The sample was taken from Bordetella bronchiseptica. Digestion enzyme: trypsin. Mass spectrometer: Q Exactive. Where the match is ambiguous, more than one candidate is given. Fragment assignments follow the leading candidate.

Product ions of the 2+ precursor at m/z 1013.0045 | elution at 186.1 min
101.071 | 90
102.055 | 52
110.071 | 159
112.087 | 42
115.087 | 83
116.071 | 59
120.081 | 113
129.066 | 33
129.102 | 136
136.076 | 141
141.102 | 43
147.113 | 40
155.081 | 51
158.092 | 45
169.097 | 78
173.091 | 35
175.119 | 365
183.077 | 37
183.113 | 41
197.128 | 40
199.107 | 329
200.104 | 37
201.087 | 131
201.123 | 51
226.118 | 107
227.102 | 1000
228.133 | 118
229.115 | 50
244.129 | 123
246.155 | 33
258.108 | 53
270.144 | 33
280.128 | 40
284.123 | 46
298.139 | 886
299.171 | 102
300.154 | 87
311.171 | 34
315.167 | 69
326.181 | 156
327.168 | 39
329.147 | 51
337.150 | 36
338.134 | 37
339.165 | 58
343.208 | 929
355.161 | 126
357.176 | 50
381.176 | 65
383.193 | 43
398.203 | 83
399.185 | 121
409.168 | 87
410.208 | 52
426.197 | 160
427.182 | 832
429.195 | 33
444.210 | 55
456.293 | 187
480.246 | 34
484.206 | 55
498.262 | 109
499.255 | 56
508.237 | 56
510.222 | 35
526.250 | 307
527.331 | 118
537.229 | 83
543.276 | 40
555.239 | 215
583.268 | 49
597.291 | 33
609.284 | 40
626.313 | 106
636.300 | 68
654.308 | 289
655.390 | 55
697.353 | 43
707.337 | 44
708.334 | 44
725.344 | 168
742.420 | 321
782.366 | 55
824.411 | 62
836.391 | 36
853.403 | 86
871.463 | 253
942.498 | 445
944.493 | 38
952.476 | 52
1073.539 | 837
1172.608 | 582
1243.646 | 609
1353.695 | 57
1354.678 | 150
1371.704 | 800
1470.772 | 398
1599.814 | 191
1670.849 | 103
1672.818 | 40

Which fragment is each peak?
227.10: int. PE, 343.21: y(3), 298.14: int. APE, 1073.54: y(10), 427.18: int. PEAE, 1371.70: y(13), 1243.65: y(12), 1172.61: y(11), 942.50: y(9), 1470.77: y(14), 175.12: y(1), 199.11: int. PE-CO, 742.42: y(7), 526.25: int. PEAEV, 654.31: b(7), 871.46: y(8), 555.24: b(6), 1599.81: y(15), 456.29: y(4), 426.20: b(5), 326.18: y(3)-NH3, 1354.68: y(13)-NH3, 201.09: int. EA, 355.16: b(4), 527.33: y(5), 228.13: int. VQ, 226.12: b(3), 626.31: a(7), 1670.85: y(16), 299.17: int. VQA, 101.07: a(2), 300.15: int. AEV, 853.40: b(9), 398.20: a(5), 537.23: b(6)-H2O, 169.10: int. AP, 636.30: b(7)-H2O, 339.17: int. EVQ-H2O, 1353.70: y(13)-H2O, 782.37: b(8), 655.39: y(6), 102.06: Imm-E, 952.48: b(10), 357.18: int. EVQ, 158.09: y(1)-NH3, 141.10: int. AP-CO, 112.09: Imm-R-NH3, 280.13: int. APE-H2O, 327.17: a(4), 200.10: int. QA, 183.08: int. EA-H2O, 337.15: b(4)-H2O, 173.09: int. EA-CO, 129.07: b(2), 429.20: int. EAEV, 246.16: y(2)

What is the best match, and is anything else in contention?
GAPEAEVQAVMAESQALPAR
Probability: 99%

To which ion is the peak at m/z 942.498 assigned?
The ion at m/z 942.498 is y(9), corresponding to the last 9 residues (AESQALPAR), charge 1+.